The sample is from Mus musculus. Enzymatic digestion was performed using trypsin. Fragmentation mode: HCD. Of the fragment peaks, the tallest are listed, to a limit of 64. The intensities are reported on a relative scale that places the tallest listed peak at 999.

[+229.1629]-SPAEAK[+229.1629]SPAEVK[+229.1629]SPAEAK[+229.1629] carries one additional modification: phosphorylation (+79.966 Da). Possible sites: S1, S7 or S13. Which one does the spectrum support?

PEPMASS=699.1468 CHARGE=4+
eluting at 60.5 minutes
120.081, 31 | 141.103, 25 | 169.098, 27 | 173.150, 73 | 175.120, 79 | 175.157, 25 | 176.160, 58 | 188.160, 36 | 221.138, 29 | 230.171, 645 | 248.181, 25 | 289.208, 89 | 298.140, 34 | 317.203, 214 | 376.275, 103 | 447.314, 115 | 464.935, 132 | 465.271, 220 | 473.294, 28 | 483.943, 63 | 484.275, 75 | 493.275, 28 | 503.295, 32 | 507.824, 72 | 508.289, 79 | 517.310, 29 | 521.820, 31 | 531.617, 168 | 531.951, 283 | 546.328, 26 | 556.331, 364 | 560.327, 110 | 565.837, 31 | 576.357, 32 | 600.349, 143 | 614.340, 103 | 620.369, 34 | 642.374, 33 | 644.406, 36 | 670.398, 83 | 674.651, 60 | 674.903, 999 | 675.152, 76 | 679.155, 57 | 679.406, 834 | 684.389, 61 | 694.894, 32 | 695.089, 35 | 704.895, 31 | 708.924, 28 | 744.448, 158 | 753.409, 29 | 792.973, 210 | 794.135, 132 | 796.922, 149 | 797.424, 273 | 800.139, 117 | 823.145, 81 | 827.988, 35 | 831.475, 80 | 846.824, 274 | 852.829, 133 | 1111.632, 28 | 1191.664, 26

It is on S7, making the peptide [+229.1629]-SPAEAK[+229.1629]S[+79.9663]PAEVK[+229.1629]SPAEAK[+229.1629]. The modification must be on S7, not on S1, to fit b1 at 317.203, b6++ at 521.820 and b4 at 614.340. For y8++ at 644.406, y11++ at 792.973 and y6 at 831.475, S7 gives a match and placement on S13 gives none.

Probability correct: 99%
Labelled peaks:
- cleaved tag, 230.171
- a1, 289.208
- internal PAE, 298.140
- b1, 317.203
- y1, 376.275
- y2, 447.314
- b6++, 521.820
- b7-H3PO4++, 556.331
- y3, 576.357
- b4, 614.340
- y8++, 644.406
- precursor-H3PO4++++, 674.651
- precursor-NH3++++, 694.894
- b10-H3PO4++, 704.895
- y9++, 708.924
- y5, 744.448
- y11++, 792.973
- y6, 831.475